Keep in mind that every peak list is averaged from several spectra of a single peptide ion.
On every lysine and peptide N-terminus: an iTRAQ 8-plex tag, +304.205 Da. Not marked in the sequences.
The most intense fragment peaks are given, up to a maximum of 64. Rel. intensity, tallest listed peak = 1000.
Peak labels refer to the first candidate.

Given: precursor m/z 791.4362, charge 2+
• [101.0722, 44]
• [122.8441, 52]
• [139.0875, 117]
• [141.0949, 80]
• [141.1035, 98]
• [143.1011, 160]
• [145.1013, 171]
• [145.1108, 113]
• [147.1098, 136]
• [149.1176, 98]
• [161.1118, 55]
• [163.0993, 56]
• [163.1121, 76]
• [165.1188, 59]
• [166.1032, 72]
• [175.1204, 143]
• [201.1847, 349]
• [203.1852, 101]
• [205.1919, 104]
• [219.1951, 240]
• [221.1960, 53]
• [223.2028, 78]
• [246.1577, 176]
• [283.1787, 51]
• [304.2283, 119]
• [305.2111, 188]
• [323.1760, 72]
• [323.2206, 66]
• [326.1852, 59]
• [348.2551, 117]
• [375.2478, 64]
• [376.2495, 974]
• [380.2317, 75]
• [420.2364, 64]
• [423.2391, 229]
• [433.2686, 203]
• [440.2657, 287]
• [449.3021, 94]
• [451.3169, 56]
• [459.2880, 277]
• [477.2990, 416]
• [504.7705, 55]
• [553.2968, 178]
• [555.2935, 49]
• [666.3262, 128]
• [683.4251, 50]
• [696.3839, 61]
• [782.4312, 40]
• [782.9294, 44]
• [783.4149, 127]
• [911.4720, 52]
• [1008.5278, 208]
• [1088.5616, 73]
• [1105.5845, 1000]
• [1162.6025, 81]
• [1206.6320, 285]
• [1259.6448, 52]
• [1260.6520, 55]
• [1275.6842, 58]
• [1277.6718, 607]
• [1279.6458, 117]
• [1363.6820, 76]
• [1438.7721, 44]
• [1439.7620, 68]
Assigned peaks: 175.1204 is y1 +R, 246.1577 is y2 +A, 440.2657 is y4 +PP, 696.3839 is y7 +GAQ, 783.4149 is y8 +S, 911.4720 is y9 +Q, 1008.5278 is y10 +P, 504.7705 is y10^2, 1105.5845 is y11 +P, 553.2968 is y11^2, 1206.6320 is y12 +T, 376.2495 is b1 +A, 477.2990 is b2 +T, 326.1852 is y3-17, 423.2391 is y4-17, 1088.5616 is y11-17, 459.2880 is b2-18, 348.2551 is a1, 449.3021 is a2, 782.4312 is precursor-18^2, 782.9294 is precursor-17^2, 323.1760 is PPQ internal, 101.0722 is immonium Q, 305.2111 is cleaved tag
Best hit: ATPPQSGAQPPAR (99%)
Modified residues: only the fixed ones | Chemical formula: C61[13C]7H112N21[15N]O21 | Share of listed intensity explained: 54% | From protein: Cell shape-determining protein MreC (mreC, P16926)

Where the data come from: Biological source: Escherichia coli. The data were collected using HCD fragmentation.